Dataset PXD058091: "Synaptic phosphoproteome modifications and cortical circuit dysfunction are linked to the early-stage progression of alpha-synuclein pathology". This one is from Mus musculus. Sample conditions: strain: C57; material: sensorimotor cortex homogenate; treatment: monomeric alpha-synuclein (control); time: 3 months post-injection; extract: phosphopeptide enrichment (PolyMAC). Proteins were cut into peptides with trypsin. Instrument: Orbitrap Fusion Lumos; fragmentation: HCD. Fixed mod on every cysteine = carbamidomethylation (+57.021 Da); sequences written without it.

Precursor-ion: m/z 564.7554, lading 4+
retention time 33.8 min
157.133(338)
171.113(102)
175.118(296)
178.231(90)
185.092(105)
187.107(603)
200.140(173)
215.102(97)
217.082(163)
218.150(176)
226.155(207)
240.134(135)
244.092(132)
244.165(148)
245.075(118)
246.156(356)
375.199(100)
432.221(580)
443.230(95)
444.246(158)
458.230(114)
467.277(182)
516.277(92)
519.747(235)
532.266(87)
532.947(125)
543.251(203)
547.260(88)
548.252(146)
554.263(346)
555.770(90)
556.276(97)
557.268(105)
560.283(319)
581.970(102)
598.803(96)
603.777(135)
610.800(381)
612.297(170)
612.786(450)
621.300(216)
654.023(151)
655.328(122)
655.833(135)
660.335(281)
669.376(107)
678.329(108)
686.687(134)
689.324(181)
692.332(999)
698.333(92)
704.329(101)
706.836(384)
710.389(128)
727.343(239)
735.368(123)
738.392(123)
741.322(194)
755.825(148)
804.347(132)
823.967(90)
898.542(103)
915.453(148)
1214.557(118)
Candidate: QKGSYLTHEAS(+79.97)GLDEQGEAR
Posterior probability: 0.65
Lower-ranked matches: QKGSYLT(+79.97)HEASGLDEQGEAR (prob. 0.30)
Source protein: Cell adhesion molecule 4 (Cadm4, Q8R464)
Protein positions: 351-370
Protein's organism: Mus musculus
Precursor neutral mass: 2254.992 Da
Fragment annotation, taking the likeliest candidate: 175.118: y1+, 246.156: y2+, 375.199: y3+, 432.221: y4+, 560.283: y5+, 689.324: y6+, 804.347: y7+, 915.453: b8+, 458.230: b8++, 543.251: y5-NH3+, 741.322: y14-H3PO4++, 240.134: b2-NH3+, 547.260: b5-NH3+, 660.335: b6-NH3+, 621.300: b12-H3PO4++, 735.368: b14-H3PO4++